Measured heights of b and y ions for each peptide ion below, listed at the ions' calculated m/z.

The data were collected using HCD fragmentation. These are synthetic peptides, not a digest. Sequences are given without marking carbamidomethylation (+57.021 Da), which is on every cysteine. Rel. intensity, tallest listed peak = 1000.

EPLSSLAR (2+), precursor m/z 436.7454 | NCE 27
175.119 → 81 <y1>
223.640 → 3 <y4^2>
227.103 → 12 <b2>
246.156 → 165 <y2>
267.156 → 9 <y5^2>
323.698 → 48 <y6^2>
340.187 → 3 <b3>
359.240 → 218 <y3>
372.224 → 101 <y7^2>
446.272 → 594 <y4>
533.304 → 1000 <y5>
627.335 → 1 <b6>
646.388 → 426 <y6>
743.441 → 8 <y7>

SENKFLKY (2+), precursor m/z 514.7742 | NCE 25
182.081 → 663 <y1>
217.082 → 467 <b2>
310.176 → 494 <y2>
331.125 → 78 <b3>
406.737 → 423 <y6^2>
423.260 → 90 <y3>
424.237 → 332 <b7^2>
459.220 → 104 <b4>
471.258 → 99 <y7^2>
570.329 → 156 <y4>
606.288 → 216 <b5>
698.424 → 102 <y5>
719.372 → 1000 <b6>
812.466 → 464 <y6>
847.467 → 228 <b7>

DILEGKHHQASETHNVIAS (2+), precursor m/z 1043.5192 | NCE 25
229.118 → 22 <b2>
342.202 → 39 <b3>
471.245 → 19 <b4>
640.341 → 42 <y6>
656.361 → 26 <b6>
741.389 → 43 <y7>
792.382 → 110 <b14^2>
793.420 → 18 <b7>
808.400 → 89 <y15^2>
849.403 → 438 <b15^2>
872.922 → 31 <y16^2>
898.937 → 936 <b16^2>
929.464 → 43 <y17^2>
930.479 → 50 <b8>
955.479 → 1000 <b17^2>
957.464 → 34 <y9>
986.006 → 92 <y18^2>
990.998 → 721 <b18^2>
1028.501 → 54 <y10>
1058.538 → 45 <b9>
1129.575 → 48 <b10>
1293.618 → 38 <y12>
1345.650 → 32 <b12>
1430.677 → 23 <y13>

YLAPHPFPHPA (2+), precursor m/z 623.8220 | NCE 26
187.108 → 1000 <y2>
277.155 → 433 <b2>
348.192 → 207 <b3>
401.703 → 348 <y7^2>
421.219 → 151 <y4>
450.230 → 721 <y8^2>
485.748 → 346 <y9^2>
530.772 → 198 <b9^2>
582.303 → 250 <b5>
665.341 → 659 <y6>
899.452 → 453 <y8>
970.489 → 168 <y9>
1060.536 → 941 <b9>

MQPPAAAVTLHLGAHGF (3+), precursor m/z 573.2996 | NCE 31
166.086 → 19 <y1>
223.108 → 44 <y2>
260.106 → 414 <b2>
357.159 → 7 <b3>
360.167 → 145 <y3>
369.688 → 57 <y7^2>
426.230 → 13 <y8^2>
431.204 → 23 <y4>
476.754 → 12 <y9^2>
488.225 → 120 <y5>
526.288 → 13 <y10^2>
561.806 → 24 <y11^2>
597.325 → 65 <y12^2>
601.309 → 125 <y6>
632.844 → 65 <y13^2>
667.323 → 5 <b7>
681.370 → 278 <y14^2>
729.896 → 1000 <y15^2>
738.368 → 103 <y7>
851.452 → 35 <y8>
952.500 → 91 <y9>
1051.568 → 43 <y10>
1122.605 → 39 <y11>
1193.643 → 28 <y12>
1264.680 → 26 <y13>
1361.732 → 25 <y14>

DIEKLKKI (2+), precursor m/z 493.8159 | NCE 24
132.102 → 92 <y1>
229.118 → 173 <b2>
260.197 → 224 <y2>
315.239 → 7 <y5^2>
358.161 → 66 <b3>
379.760 → 174 <y6^2>
388.292 → 64 <y3>
428.269 → 1000 <b7^2>
436.302 → 253 <y7^2>
486.256 → 41 <b4>
501.376 → 90 <y4>
599.340 → 146 <b5>
629.471 → 135 <y5>
727.435 → 123 <b6>
758.513 → 259 <y6>
855.530 → 49 <b7>

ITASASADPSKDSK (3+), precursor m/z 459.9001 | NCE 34
147.113 → 263 <y1>
215.139 → 333 <b2>
234.145 → 491 <y2>
331.179 → 166 <y6^2>
349.172 → 71 <y3>
388.693 → 57 <y7^2>
424.211 → 50 <y8^2>
467.727 → 218 <y9^2>
503.246 → 138 <y10^2>
546.762 → 301 <y11^2>
564.299 → 114 <y5>
582.281 → 131 <y12^2>
632.804 → 138 <y13^2>
661.352 → 1000 <y6>
776.378 → 260 <y7>
847.416 → 150 <y8>
934.448 → 357 <y9>
1005.485 → 166 <y10>
1092.517 → 117 <y11>

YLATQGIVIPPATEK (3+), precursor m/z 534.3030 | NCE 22
147.113 → 33 <y1>
273.150 → 11 <y5^2>
277.155 → 73 <b2>
321.676 → 675 <y6^2>
378.219 → 88 <y7^2>
545.293 → 83 <y5>
634.320 → 136 <b6>
642.346 → 1000 <y6>
747.404 → 182 <b7>
755.430 → 101 <y7>
846.472 → 440 <b8>
854.498 → 136 <y8>
959.556 → 90 <b9>

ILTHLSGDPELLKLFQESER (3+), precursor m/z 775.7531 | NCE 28
175.119 → 59 <y1>
227.175 → 125 <b2>
328.223 → 35 <b3>
391.194 → 67 <y3>
465.282 → 194 <b4>
518.775 → 133 <y8^2>
520.236 → 44 <y4>
532.275 → 106 <b10^2>
575.317 → 47 <y9^2>
578.366 → 248 <b5>
588.817 → 88 <b11^2>
631.859 → 109 <y10^2>
648.295 → 143 <y5>
665.398 → 49 <b6>
709.406 → 54 <b13^2>
744.906 → 1000 <y12^2>
765.948 → 133 <b14^2>
795.363 → 398 <y6>
830.931 → 138 <y14^2>
837.446 → 444 <b8>
839.482 → 48 <b15^2>
874.447 → 603 <y15^2>
908.447 → 396 <y7>
930.989 → 330 <y16^2>
999.518 → 155 <y17^2>
1036.542 → 219 <y8>
1050.042 → 169 <y18^2>
1063.542 → 161 <b10>
1149.626 → 84 <y9>
1176.626 → 109 <b11>
1289.710 → 125 <b12>

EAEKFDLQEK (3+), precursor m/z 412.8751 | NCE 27
147.113 → 1000 <y1>
201.087 → 231 <b2>
259.153 → 173 <y4^2>
276.155 → 400 <y2>
404.214 → 682 <y3>
454.248 → 486 <y7^2>
517.298 → 896 <y4>
554.288 → 375 <y9^2>
632.325 → 319 <y5>

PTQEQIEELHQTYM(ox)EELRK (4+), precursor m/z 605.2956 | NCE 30
147.113 → 360 <y1>
199.108 → 463 <b2>
273.174 → 136 <y4^2>
327.166 → 118 <b3>
411.213 → 277 <y6^2>
416.298 → 350 <y3>
450.887 → 156 <y10^3>
456.209 → 429 <b4>
488.582 → 227 <y11^3>
492.745 → 160 <y7^2>
545.341 → 346 <y4>
574.610 → 215 <y13^3>
584.267 → 939 <b5>
607.298 → 312 <y9^2>
612.305 → 287 <y14^3>
667.323 → 239 <b11^2>
674.383 → 637 <y5>
675.827 → 580 <y10^2>
697.352 → 304 <b6>
717.847 → 401 <b12^2>
732.369 → 400 <y11^2>
740.692 → 179 <y17^3>
774.374 → 384 <y18^3>
796.891 → 513 <y12^2>
821.419 → 409 <y6>
861.412 → 1000 <y13^2>
917.954 → 436 <y14^2>
955.437 → 236 <b8>
981.983 → 325 <y15^2>
984.482 → 188 <y7>
1046.504 → 426 <y16^2>

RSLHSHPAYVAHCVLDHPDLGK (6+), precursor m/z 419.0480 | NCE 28
147.113 → 287 <y1>
204.134 → 267 <y2>
240.130 → 93 <b6^3>
244.140 → 96 <b2>
247.645 → 61 <b4^2>
265.153 → 1000 <y5^2>
296.160 → 54 <b8^3>
317.218 → 316 <y3>
333.682 → 50 <y6^2>
350.514 → 54 <b9^3>
357.224 → 127 <b3>
359.691 → 581 <b6^2>
391.196 → 249 <y7^2>
430.880 → 67 <y11^3>
432.245 → 307 <y4>
443.736 → 262 <b8^2>
447.738 → 138 <y8^2>
454.559 → 55 <y12^3>
487.582 → 54 <y13^3>
494.283 → 264 <b4>
506.246 → 266 <b13^3>
525.267 → 374 <b9^2>
529.298 → 475 <y5>
539.269 → 222 <b14^3>
541.936 → 251 <y14^3>
565.615 → 88 <y15^3>
574.802 → 252 <b10^2>
576.963 → 70 <b15^3>
577.287 → 217 <y10^2>
581.315 → 340 <b5>
597.966 → 53 <y16^3>
610.320 → 282 <b11^2>
615.306 → 262 <b16^3>
645.817 → 135 <y11^2>
666.357 → 130 <y6>
681.335 → 138 <y12^2>
718.374 → 177 <b6>
730.869 → 70 <y13^2>
781.384 → 92 <y7>
894.468 → 105 <y8>

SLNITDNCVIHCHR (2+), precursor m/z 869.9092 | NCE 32
175.119 → 383 <y1>
201.123 → 384 <b2>
315.166 → 645 <b3>
472.209 → 332 <y3>
609.267 → 848 <y4>
656.288 → 309 <y10^2>
821.420 → 273 <y6>
981.451 → 281 <y7>
1210.520 → 426 <y9>
1311.568 → 1000 <y10>